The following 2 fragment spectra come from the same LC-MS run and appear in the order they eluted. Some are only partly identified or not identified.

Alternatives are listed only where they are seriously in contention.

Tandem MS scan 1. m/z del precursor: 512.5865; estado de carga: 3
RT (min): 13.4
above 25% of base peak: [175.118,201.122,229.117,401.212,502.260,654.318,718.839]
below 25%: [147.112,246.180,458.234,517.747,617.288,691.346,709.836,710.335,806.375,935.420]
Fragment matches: 175.118 y1; 401.212 y3; 502.260 y4; 617.288 y5; 654.318 y11++; 718.839 y12++; 229.117 b2; 517.747 b9++; 709.836 y12-H2O++; 201.122 a2; 710.335 y12-H2O++ M+1
Suggested sequence: VEGYRGEKDTPER
Confidence: 95%

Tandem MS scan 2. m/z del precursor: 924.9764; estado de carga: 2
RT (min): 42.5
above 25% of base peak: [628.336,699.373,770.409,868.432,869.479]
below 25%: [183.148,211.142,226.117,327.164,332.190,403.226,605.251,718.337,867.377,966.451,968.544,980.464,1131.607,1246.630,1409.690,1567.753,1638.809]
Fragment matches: no ion series assigned
Suggested sequence: no reliable match

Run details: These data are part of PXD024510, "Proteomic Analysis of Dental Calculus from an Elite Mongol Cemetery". Shotgun palaeoproteomics of ancient human dental calculus from Mongol-era elite individuals in permafrost burials was used to detect dietary proteins, especially milk proteins from yak, horse, cattle and sheep/goat. Calculus from 11 adult individuals was analysed, one run per individual, with no experimental groups. Conditions of this sample: organism: Homo sapiens; material: dental calculus (archaeological); extract: SP3 protein extraction, trypsin digest. Protein digestion was performed with trypsin.